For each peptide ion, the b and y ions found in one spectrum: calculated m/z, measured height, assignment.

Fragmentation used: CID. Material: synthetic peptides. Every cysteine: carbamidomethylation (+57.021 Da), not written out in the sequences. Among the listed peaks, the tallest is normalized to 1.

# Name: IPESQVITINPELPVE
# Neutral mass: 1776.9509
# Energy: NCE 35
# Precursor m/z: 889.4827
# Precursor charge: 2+
1. 344.182 0.380 y3+
2. 457.266 0.040 y4+
3. 555.277 0.010 b5+
4. 586.308 0.020 y5+
5. 654.346 0.060 b6+
6. 683.361 0.480 y6+
7. 767.430 0.330 b7+
8. 797.404 1.000 y7+
9. 868.477 0.060 b8+
10. 910.488 0.030 y8+
11. 981.562 0.900 b9+
12. 1011.536 0.300 y9+
13. 1095.604 0.390 b10+
14. 1124.620 0.040 y10+
15. 1321.700 0.050 b12+
16. 1351.747 0.020 y12+
17. 1434.784 0.670 b13+
18. 1438.779 0.020 y13+
$$$$

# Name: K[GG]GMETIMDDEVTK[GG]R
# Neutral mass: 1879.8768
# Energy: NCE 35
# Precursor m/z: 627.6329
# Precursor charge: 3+
1. 259.656 0.020 y3++
2. 280.628 0.010 b4++
3. 300.167 0.030 b2+
4. 309.190 0.050 y4++
5. 373.711 0.050 y5++
6. 387.694 0.010 b6++
7. 417.257 0.230 y2+
8. 431.207 0.150 b3+
9. 453.215 0.030 b7++
10. 488.738 0.110 y7++
11. 510.728 0.050 b8++
12. 518.305 1.000 y3+
13. 554.259 0.370 y8++
14. 560.250 0.130 b4+
15. 568.242 0.090 b9++
16. 610.801 0.080 y9++
17. 617.373 0.500 y4+
18. 661.297 0.200 b5+
19. 682.297 0.080 b11++
20. 725.846 0.050 y11++
21. 732.821 0.060 b12++
22. 746.416 0.200 y5+
23. 774.381 0.580 b6+
24. 791.366 0.080 y12++
25. 819.877 0.040 y13++
26. 853.890 0.070 b13++
27. 861.442 0.180 y6+
28. 905.422 0.170 b7+
29. 976.469 0.240 y7+
30. 1020.449 0.080 b8+
31. 1107.510 0.080 y8+
32. 1135.476 0.050 b9+
33. 1264.518 0.060 b10+
34. 1363.587 0.010 b11+
$$$$

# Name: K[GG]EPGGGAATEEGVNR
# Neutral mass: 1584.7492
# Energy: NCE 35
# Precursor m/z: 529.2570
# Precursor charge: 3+
1. 175.119 0.030 y1+
2. 287.651 0.020 y5++
3. 289.162 0.300 y2+
4. 320.656 0.010 b6++
5. 352.172 0.060 y6++
6. 356.175 0.120 b7++
7. 372.188 0.490 b2+
8. 388.230 0.230 y3+
9. 391.693 0.390 b8++
10. 402.696 0.460 y7++
11. 438.215 0.210 y8++
12. 442.217 0.550 b9++
13. 445.252 0.930 y4+
14. 469.241 0.020 b3+
15. 473.733 0.040 y9++
16. 502.244 0.020 y10++
17. 506.738 1.000 b10++
18. 559.265 0.010 y12++
19. 571.260 0.840 b11++
20. 574.294 0.860 y5+
21. 583.283 0.020 b5+
22. 599.770 0.400 b12++
23. 607.792 0.200 y13++
24. 640.305 0.230 b6+
25. 649.305 0.240 b13++
26. 703.337 0.390 y6+
27. 706.326 0.160 b14++
28. 711.342 0.300 b7+
29. 782.379 0.270 b8+
30. 804.385 0.300 y7+
31. 875.422 0.040 y8+
32. 883.427 0.080 b9+
33. 1012.469 0.010 b10+
$$$$

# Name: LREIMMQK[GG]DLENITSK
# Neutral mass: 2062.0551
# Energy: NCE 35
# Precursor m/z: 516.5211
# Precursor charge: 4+
1. 200.121 0.030 b3++
2. 224.642 0.030 y4++
3. 234.145 0.040 y2+
4. 256.663 0.020 b4++
5. 270.192 0.050 b2+
6. 281.663 0.100 y5++
7. 322.183 0.140 b5++
8. 335.193 0.510 y3+
9. 346.185 0.030 y6++
10. 382.204 0.030 b8+++
11. 387.704 0.240 b6++
12. 399.235 0.110 b3+
13. 402.727 0.050 y7++
14. 420.546 0.040 b9+++
15. 430.561 0.160 y10+++
16. 448.277 0.220 y4+
17. 451.733 0.340 b7++
18. 458.241 0.100 b10+++
19. 460.240 0.140 y8++
20. 474.242 0.510 y11+++
21. 501.255 0.530 b11+++
22. 539.269 0.200 b12+++
23. 555.616 0.030 y13+++
24. 562.320 0.550 y5+
25. 572.802 0.310 b8++
26. 576.964 0.180 b13+++
27. 581.309 0.610 y9++
28. 598.631 0.030 y14+++
29. 610.646 0.070 b14+++
30. 630.315 0.150 b9++
31. 639.657 0.040 b15+++
32. 643.360 0.440 b5+
33. 645.338 1.000 y10++
34. 650.664 0.060 y15+++
35. 686.857 0.140 b10++
36. 691.362 0.110 y6+
37. 710.859 0.890 y11++
38. 751.379 0.190 b11++
39. 774.400 0.080 b6+
40. 776.379 0.080 y12++
41. 804.446 0.070 y7+
42. 808.400 0.300 b12++
43. 902.459 0.030 b7+
44. 919.473 0.020 y8+
$$$$

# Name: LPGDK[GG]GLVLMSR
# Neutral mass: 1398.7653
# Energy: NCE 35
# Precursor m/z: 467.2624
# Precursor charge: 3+
1. 175.119 0.030 y1+
2. 211.144 0.010 b2+
3. 253.641 0.160 y4++
4. 262.151 0.150 y2+
5. 303.176 0.140 y5++
6. 341.680 0.030 b6++
7. 359.718 0.020 y6++
8. 383.193 0.050 b4+
9. 393.191 0.720 y3+
10. 398.222 0.380 b7++
11. 447.756 1.000 b8++
12. 504.298 0.460 b9++
13. 506.276 0.920 y4+
14. 509.297 0.040 y8++
15. 569.818 0.120 b10++
16. 595.322 0.080 y10++
17. 605.344 0.280 y5+
18. 613.334 0.030 b11++
19. 625.330 0.070 b5+
20. 643.848 0.240 y11++
21. 682.352 0.070 b6+
22. 795.436 0.200 b7+
23. 894.504 0.110 b8+
$$$$

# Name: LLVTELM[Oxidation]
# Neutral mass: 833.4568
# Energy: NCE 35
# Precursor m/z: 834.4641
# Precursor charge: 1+
1. 279.137 0.240 y2+
2. 326.244 0.140 b3+
3. 408.180 0.070 y3+
4. 427.292 0.060 b4+
5. 509.228 0.630 y4+
6. 556.334 0.740 b5+
7. 608.296 0.310 y5+
8. 669.418 1.000 b6+
9. 721.380 0.030 y6+
$$$$

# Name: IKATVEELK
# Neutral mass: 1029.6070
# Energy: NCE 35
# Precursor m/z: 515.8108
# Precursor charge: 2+
1. 242.186 0.170 b2+
2. 260.197 0.110 y2+
3. 313.223 0.030 b3+
4. 389.239 0.020 y3+
5. 414.271 0.010 b4+
6. 459.269 0.290 y8++
7. 617.350 0.050 y5+
8. 642.382 0.020 b6+
9. 718.398 0.150 y6+
10. 771.425 0.180 b7+
11. 789.435 1.000 y7+
12. 884.509 0.050 b8+
13. 917.530 0.020 y8+
$$$$

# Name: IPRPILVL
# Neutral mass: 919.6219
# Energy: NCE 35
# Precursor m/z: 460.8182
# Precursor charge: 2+
1. 132.102 0.020 y1+
2. 231.170 0.140 y2+
3. 232.653 0.020 b4++
4. 345.737 0.130 b6++
5. 367.245 0.020 b3+
6. 395.271 1.000 b7++
7. 404.276 0.050 y7++
8. 554.391 0.020 y5+
9. 577.382 0.070 b5+
10. 690.466 0.650 b6+
11. 789.535 0.470 b7+
12. 807.545 0.030 y7+
$$$$

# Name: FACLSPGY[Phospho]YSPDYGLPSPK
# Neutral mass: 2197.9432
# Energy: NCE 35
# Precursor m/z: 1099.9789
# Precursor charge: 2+
1. 379.143 0.030 b3+
2. 428.250 0.070 y4+
3. 492.228 0.030 b4+
4. 541.334 0.040 y5+
5. 579.260 0.110 b5+
6. 598.356 0.040 y6+
7. 612.301 0.010 y11++
8. 676.312 0.030 b6+
9. 761.419 0.090 y7+
10. 762.326 0.020 y13++
11. 810.853 0.210 y14++
12. 854.369 0.100 y15++
13. 876.446 0.030 y8+
14. 910.911 0.040 y16++
15. 973.499 0.080 y9+
16. 976.363 0.020 b8+
17. 990.926 0.080 y17++
18. 1026.445 0.060 y18++
19. 1060.531 0.240 y10+
20. 1139.427 0.040 b9+
21. 1226.459 0.040 b10+
22. 1323.512 0.030 b11+
23. 1438.538 0.050 b12+
24. 1466.624 0.050 y12+
25. 1523.645 0.130 y13+
26. 1601.602 0.010 b13+
27. 1620.698 1.000 y14+
28. 1707.730 0.110 y15+
29. 1771.707 0.060 b15+
30. 1820.814 0.020 y16+
31. 1955.792 0.010 b17+
$$$$

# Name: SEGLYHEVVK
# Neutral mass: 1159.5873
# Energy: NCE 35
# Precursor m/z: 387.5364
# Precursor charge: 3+
1. 217.082 0.110 b2+
2. 444.253 0.030 y7++
3. 472.764 1.000 y8++
4. 537.285 0.020 y9++
$$$$

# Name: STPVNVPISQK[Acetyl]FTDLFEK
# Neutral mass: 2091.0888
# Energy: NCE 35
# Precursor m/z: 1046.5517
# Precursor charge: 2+
1. 385.208 0.010 b4+
2. 423.224 0.030 y3+
3. 536.308 0.030 y4+
4. 598.320 0.110 b6+
5. 599.311 0.030 y9++
6. 651.335 0.020 y5+
7. 747.896 0.060 y12++
8. 752.383 0.040 y6+
9. 797.430 0.010 y13++
10. 808.456 0.030 b8+
11. 854.451 0.040 y14++
12. 899.451 0.040 y7+
13. 952.512 0.970 y16++
14. 1003.036 0.010 y17++
15. 1023.547 0.030 b10+
16. 1069.556 0.040 y8+
17. 1193.652 0.010 b11+
18. 1197.615 0.020 y9+
19. 1284.647 0.110 y10+
20. 1340.721 0.020 b12+
21. 1397.731 0.020 y11+
22. 1494.784 1.000 y12+
23. 1556.796 0.020 b14+
24. 1593.852 0.050 y13+
25. 1669.880 0.020 b15+
26. 1707.895 0.040 y14+
27. 1816.948 0.010 b16+
$$$$

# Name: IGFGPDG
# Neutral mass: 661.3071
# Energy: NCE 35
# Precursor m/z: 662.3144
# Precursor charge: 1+
1. 288.119 0.650 y3+
2. 318.181 0.020 b3+
3. 345.140 0.540 y4+
4. 375.203 0.080 b4+
5. 472.255 0.050 b5+
6. 492.209 1.000 y5+
7. 549.230 0.290 y6+
8. 587.282 0.510 b6+
$$$$

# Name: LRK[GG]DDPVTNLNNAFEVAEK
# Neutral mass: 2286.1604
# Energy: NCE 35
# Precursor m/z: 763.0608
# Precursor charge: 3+
1. 270.192 0.020 b2+
2. 276.155 0.030 y2+
3. 347.193 0.180 y3+
4. 371.696 0.010 b5++
5. 397.208 0.010 y7++
6. 446.261 0.110 y4+
7. 454.230 0.010 y8++
8. 469.756 0.230 b7++
9. 511.251 0.090 y9++
10. 512.330 0.020 b3+
11. 520.280 0.200 b8++
12. 567.793 0.050 y10++
13. 575.304 0.170 y5+
14. 577.302 0.150 b9++
15. 624.815 0.110 y11++
16. 627.357 0.080 b4+
17. 633.844 1.000 b10++
18. 675.338 0.200 y12++
19. 690.865 0.320 b11++
20. 722.372 0.450 y6+
21. 724.873 0.100 y13++
22. 742.384 0.580 b5+
23. 747.887 0.150 b12++
24. 773.399 0.160 y14++
25. 783.405 0.270 b13++
26. 793.409 0.290 y7+
27. 830.912 0.030 y15++
28. 839.437 0.040 b6+
29. 856.939 0.190 b14++
30. 907.452 0.380 y8+
31. 921.461 0.160 b15++
32. 938.505 0.340 b7+
33. 970.995 0.460 b16++
34. 1006.513 0.240 b17++
35. 1009.495 0.010 y17++
36. 1021.495 0.840 y9+
37. 1039.553 0.080 b8+
38. 1071.035 0.230 b18++
39. 1087.545 0.010 y18++
40. 1134.579 0.140 y10+
41. 1153.596 0.040 b9+
42. 1248.622 0.110 y11+
43. 1266.680 0.030 b10+
44. 1349.670 0.120 y12+
$$$$